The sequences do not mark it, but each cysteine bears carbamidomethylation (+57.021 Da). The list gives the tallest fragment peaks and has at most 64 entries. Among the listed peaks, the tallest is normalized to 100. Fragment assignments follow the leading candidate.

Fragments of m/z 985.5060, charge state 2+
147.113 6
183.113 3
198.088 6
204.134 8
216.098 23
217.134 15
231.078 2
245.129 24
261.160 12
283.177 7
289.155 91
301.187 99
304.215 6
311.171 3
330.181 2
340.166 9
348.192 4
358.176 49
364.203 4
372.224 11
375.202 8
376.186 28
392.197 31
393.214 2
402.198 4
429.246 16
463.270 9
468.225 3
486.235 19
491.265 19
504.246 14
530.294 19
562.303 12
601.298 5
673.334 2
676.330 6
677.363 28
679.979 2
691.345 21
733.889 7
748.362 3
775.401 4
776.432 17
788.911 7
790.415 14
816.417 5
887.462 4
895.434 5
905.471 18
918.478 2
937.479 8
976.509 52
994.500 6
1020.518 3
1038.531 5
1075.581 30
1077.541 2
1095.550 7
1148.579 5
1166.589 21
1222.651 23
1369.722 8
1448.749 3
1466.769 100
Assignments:
  147.113 y1 +K
  204.134 y2 +G
  301.187 y3 +P
  372.224 y4 +A
  429.246 y5 +G
  530.294 y6 +T
  677.363 y7 +F
  776.432 y8 +V
  905.471 y9 +E
  976.509 y10 +A
  1075.581 y11 +V
  1222.651 y12 +F
  1369.722 y13 +F
  1466.769 y14 +P
  733.889 y14^2
  289.155 b2 +[+27.9949]-FL
  376.186 b3 +S
  504.246 b4 +Q
  601.298 b5 +P
  748.362 b6 +F
  895.434 b7 +F
  994.500 b8 +V
  283.177 y3-18
  887.462 y9-18
  1448.749 y14-18
  788.911 y15-18^2
  358.176 b3-18
  486.235 b4-18
  261.160 a2
  348.192 a3
  198.088 internal-SQ-18
  216.098 internal-SQ
  217.134 internal-PF-28
  245.129 internal-PF
  392.197 internal-PFF
  491.265 internal-PFFV
  562.303 internal-PFFVA
  691.345 internal-PFFVAE
Leading candidate: [+27.9949]-FLSQPFFVAEVFTGAPGK - 70%; FLS[+27.9949]QPFFVAEVFTGAPGK - 15%
Protein match: ATP synthase subunit beta (atpD, P26527)
Protein positions: 420-437
Measured neutral mass: 1968.997 Da

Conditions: Origin (species): Synechocystis sp. PCC 6803 substr. GT-I. Conditions of this sample: strain: PCC 6803 substrain GT-I; material: cells; medium: BG-11; setting: turbidostat photobioreactor, artificial day-night light regime, 7% CO2. The proteins had been digested by trypsin. Precursors were fragmented using HCD; instrument: Q Exactive HF.